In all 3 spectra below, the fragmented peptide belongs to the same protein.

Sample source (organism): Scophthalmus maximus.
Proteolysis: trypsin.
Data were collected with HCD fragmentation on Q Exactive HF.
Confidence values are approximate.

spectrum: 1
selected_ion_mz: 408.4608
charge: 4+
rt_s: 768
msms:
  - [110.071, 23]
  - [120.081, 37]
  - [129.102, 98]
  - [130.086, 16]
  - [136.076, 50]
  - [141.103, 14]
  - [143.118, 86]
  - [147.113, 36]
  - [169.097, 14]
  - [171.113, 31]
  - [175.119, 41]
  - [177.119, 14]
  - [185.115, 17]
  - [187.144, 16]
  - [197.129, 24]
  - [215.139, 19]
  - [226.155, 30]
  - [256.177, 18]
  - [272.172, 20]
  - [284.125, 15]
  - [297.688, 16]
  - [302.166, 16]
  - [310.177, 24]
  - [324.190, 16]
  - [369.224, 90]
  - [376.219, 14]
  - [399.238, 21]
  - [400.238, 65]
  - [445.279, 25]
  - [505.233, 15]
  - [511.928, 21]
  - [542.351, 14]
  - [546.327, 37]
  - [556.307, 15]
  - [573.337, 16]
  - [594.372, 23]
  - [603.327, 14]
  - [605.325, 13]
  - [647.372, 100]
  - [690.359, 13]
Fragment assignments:
175.119 → y1 +R
272.172 → y2 +P
369.224 → y3 +P
185.115 → y3++
594.372 → y5 +PK
297.688 → y5++
511.928 → y13+++
169.097 → b2 +PA
284.125 → b3 +D
141.103 → a2
120.081 → imm F
136.076 → imm Y
Assignment: PADFDKEAYPKPPR, very strong

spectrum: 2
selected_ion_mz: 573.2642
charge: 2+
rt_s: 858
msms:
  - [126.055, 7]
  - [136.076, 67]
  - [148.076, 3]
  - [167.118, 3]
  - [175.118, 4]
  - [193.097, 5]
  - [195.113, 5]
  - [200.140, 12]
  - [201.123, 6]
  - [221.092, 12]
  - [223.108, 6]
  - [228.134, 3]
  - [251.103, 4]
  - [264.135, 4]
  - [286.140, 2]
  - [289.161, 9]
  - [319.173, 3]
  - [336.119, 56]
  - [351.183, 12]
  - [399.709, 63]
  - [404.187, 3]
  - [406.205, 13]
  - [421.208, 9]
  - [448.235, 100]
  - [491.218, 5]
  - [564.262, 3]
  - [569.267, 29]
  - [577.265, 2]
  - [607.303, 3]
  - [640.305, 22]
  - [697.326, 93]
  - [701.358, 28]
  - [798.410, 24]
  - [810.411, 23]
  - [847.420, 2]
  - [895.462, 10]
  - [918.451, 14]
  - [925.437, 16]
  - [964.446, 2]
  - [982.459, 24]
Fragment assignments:
175.118 → y1 +R
319.173 → y3 +SG
406.205 → y4 +S
569.267 → y5 +Y
640.305 → y6 +A
697.326 → y7 +G
810.411 → y8 +L
925.437 → y9 +D
982.459 → y10 +G
221.092 → b2 +YG
336.119 → b3 +D
577.265 → b6 +LGA
964.446 → y10-H2O
193.097 → a2
564.262 → precursor-H2O++
223.108 → internal YS-CO
251.103 → internal YS
286.140 → internal GDL
136.076 → imm Y
Assignment: YGDLGAYSSGR, very strong

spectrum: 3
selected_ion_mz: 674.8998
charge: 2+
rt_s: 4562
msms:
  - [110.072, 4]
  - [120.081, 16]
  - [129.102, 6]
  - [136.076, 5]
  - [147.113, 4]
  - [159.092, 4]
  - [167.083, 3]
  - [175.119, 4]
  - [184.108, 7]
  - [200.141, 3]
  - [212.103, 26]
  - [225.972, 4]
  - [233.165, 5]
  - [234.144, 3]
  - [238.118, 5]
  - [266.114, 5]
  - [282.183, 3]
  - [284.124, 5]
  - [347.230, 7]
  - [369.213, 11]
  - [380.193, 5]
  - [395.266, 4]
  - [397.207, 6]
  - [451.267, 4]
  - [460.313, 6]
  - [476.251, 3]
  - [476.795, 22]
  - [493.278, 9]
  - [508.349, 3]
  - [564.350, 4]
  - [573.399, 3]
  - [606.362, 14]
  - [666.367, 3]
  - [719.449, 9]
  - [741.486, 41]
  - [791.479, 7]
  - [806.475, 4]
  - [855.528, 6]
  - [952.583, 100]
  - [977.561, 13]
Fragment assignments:
147.113 → y1 +K
234.144 → y2 +S
347.230 → y3 +L
460.313 → y4 +I
573.399 → y5 +L
741.486 → y7 +PA
855.528 → y8 +N
952.583 → y9 +P
476.795 → y9++
284.124 → b3 +(pyro)-QTA
397.207 → b4 +L
129.102 → y1-H2O
266.114 → b3-H2O
476.251 → b5-H2O
369.213 → a4
184.108 → internal PN-CO
212.103 → internal PN
282.183 → internal ALP
380.193 → internal PNPA
395.266 → internal PALI
493.278 → internal PNPAL
508.349 → internal PALIL
606.362 → internal PNPALI
Assignment: (pyro)-QTALPNPALILSK, strong
Another precursor seems to contribute: GGGSLWNLIYLR (2+, m/z 674.87): y1 175.119, y3 451.267, y4 564.350, y6 791.479, y7 977.561

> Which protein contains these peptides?
NADH dehydrogenase [ubiquinone] 1 beta subcomplex subunit 10 (NDUFB10, A0A2U9CSA9).

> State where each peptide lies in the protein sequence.
PADFDKEAYPKPPR (2-15), QTALPNPALILSK (23-35), YGDLGAYSSGR (143-153).

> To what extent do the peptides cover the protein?
Coverage = 38/172 residues = 22%.